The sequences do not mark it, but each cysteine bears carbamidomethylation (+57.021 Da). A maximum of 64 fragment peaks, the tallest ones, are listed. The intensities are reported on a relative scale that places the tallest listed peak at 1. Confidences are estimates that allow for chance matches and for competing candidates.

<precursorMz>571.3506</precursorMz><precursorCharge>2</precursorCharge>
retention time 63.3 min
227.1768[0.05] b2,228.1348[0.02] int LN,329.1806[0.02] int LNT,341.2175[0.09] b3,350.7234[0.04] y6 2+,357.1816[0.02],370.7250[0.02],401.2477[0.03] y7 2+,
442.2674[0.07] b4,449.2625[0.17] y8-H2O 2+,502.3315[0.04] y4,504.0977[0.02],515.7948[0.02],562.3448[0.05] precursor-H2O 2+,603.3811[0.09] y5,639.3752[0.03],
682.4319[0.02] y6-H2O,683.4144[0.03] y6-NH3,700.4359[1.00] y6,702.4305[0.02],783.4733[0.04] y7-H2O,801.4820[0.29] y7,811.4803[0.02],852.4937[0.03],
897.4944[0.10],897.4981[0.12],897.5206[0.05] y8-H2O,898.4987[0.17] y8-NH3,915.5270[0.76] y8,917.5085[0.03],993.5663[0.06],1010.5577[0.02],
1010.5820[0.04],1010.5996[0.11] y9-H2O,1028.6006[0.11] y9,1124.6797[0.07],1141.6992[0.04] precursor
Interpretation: ILNTPTLTIR (prob. 99%)
Mods: none
Elemental formula: C51H92N14O15
Explained intensity: 85%
Protein match: Tail fiber protein (A0A6M4BD05)
Residues: 8-17
Peptide ends: one end was not made by the enzyme

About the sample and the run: Enzyme used for proteolysis: trypsin. Instrument = timsTOF HT.